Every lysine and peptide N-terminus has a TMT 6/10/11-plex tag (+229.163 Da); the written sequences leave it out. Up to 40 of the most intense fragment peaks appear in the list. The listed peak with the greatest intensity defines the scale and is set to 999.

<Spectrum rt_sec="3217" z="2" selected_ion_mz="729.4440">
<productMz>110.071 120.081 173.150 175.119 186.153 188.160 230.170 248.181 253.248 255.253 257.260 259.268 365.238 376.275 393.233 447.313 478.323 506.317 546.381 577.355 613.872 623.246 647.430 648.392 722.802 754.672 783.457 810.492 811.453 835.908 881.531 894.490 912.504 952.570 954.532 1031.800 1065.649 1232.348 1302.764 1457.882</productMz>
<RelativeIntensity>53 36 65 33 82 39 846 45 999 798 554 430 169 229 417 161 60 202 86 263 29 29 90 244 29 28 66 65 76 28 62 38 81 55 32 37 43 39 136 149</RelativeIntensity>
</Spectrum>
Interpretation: YLAAYTVAK
Match confidence: confident, 99%
Mods: only the fixed ones
Chemical formula: C64[13C]8H114N12[15N]2O17
Monoisotopic mass: 1456.8695 Da
Matched intensity: 49%
Cleavages seen: 8 of 8
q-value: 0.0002
Protein match: (+)-neomenthol dehydrogenase-like (KIW84_045175, A0A9D5AWV4)
Annotated peaks: 230.17 -> tag ion, 393.23 -> b1, 577.36 -> b3, 648.39 -> b4, 376.28 -> y1, 506.32 -> b2, 365.24 -> a1, 447.31 -> y2, 1457.88 -> prec, 647.43 -> y4, 546.38 -> y3, 912.50 -> b6, 811.45 -> b5, 783.46 -> a5, 810.49 -> y5, 881.53 -> y6, 478.32 -> a2, 952.57 -> y7, 1065.65 -> y8, 894.49 -> b6-H2O

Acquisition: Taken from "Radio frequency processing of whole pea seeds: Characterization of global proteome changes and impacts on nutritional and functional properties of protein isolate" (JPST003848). The sample analysed here came from Lathyrus oleraceus subsp. oleraceus. The sample: material: seed protein isolate. The peptides come from proteins digested with trypsin. What were the spectra measured on? Q Exactive.